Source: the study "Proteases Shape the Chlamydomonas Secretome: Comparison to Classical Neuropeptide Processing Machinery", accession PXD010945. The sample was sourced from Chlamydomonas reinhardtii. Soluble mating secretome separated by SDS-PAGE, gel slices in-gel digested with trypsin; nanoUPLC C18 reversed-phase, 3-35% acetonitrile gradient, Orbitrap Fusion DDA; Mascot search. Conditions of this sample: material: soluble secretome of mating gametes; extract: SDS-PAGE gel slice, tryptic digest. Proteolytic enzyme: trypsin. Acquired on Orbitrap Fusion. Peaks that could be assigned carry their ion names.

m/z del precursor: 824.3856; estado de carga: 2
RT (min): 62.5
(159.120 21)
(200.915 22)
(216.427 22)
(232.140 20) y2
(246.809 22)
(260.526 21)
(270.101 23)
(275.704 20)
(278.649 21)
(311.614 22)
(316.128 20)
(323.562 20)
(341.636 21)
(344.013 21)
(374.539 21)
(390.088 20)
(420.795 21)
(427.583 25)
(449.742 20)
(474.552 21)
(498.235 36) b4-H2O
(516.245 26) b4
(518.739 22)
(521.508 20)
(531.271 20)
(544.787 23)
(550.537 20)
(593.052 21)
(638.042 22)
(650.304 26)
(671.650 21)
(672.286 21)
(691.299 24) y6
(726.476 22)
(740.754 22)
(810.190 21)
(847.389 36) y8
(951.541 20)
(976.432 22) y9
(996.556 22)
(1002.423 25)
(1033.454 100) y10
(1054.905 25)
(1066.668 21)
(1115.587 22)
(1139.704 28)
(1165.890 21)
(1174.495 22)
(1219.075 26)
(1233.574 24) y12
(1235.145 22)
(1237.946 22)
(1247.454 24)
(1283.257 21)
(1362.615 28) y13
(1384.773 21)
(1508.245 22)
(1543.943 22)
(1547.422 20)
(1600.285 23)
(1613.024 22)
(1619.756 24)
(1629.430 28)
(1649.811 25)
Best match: VWETVGEGVTNEDGR (confidence 99%)
Formula: C69H106N20O27
Error: +1.8 ppm
Share of listed intensity explained: 21%
Bond coverage: 8 of 14
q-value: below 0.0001
Protein's organism: Chlamydomonas reinhardtii
Stretches of unproven order: V1-W2, G8-V9, T10-D13, G14-R15